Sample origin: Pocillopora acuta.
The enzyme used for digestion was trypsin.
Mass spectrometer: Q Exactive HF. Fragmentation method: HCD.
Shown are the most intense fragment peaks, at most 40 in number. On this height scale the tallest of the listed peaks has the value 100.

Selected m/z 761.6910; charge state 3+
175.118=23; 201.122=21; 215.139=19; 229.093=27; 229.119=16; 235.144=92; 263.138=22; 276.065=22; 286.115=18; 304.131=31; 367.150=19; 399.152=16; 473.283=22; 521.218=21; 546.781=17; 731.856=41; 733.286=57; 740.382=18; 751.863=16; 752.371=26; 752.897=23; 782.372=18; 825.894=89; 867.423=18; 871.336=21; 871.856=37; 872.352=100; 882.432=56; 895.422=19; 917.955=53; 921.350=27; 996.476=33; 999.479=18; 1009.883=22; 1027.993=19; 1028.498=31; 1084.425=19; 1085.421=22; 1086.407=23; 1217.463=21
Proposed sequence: NNGYAISTPTGDQYRGDGIAGR (probable)
Elemental formula: C95H147N31O35
Monoisotopic mass: 2282.0676 Da
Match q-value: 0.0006
Source protein: 2-oxoisovalerate dehydrogenase subunit alpha (PMEA_00031658, A0AAU9W2U4)
Measured neutral mass: 2282.051 Da
Identified fragments: 175.118: y1, 473.283: y5, 546.781: y10 2+, 731.856: y14 2+, 782.372: y15 2+, 825.894: y16 2+, 882.432: y17 2+, 917.955: y18 2+, 999.479: y19 2+, 1027.993: y20 2+, 229.093: b2, 286.115: b3, 1028.498: y20 2+ isotope